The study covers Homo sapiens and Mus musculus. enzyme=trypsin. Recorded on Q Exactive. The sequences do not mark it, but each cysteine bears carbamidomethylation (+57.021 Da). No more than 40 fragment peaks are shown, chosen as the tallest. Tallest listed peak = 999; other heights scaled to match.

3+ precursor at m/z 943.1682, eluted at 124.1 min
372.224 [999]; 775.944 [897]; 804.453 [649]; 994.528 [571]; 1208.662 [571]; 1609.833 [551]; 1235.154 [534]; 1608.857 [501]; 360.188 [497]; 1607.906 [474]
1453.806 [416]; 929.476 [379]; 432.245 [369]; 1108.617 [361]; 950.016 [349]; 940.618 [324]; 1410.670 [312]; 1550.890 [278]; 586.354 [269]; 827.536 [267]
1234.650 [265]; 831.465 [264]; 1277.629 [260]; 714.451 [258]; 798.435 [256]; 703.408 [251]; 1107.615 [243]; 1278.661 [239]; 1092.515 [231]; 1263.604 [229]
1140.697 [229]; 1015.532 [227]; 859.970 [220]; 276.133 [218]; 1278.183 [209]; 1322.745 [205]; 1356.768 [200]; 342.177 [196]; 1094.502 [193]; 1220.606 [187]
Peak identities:
ion	m/z
y(3) +PQK	372.224
y(5) +TL	586.354
y(6) +K	714.451
y(7) +I	827.536
y(8) +I	940.618
y(10) +AE	1140.697
y(12) +DT	1356.768
y(14) +PP	1550.890
y(14)++	775.944
y(15) +G	1607.906
y(15)++	804.453
y(17)++ +YQ	950.016
y(18)++ +M	1015.532
y(22)++	1234.650
y(23)++ +S	1278.183
b(4)	360.188
b(8)	798.435
b(9) +M	929.476
b(11) +YQ	1220.606
b(12) +G	1277.629
y(16)-NH3++	859.970
b(4)-H2O	342.177
y(22)++ isotope	1235.154
Suggested sequence: GSKSPDLLMYQGPPDTAEIIKTLPQK (confidence 99%)
Theoretical neutral mass: 2826.4837 Da | Matched intensity: 60% | Backbone bonds with an ion: 13 of 25 | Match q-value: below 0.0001 | From protein: Alpha-ketoglutarate dehydrogenase component 4 (KGD4, P82909) | Species: Homo sapiens | Precursor neutral mass: 2826.483 Da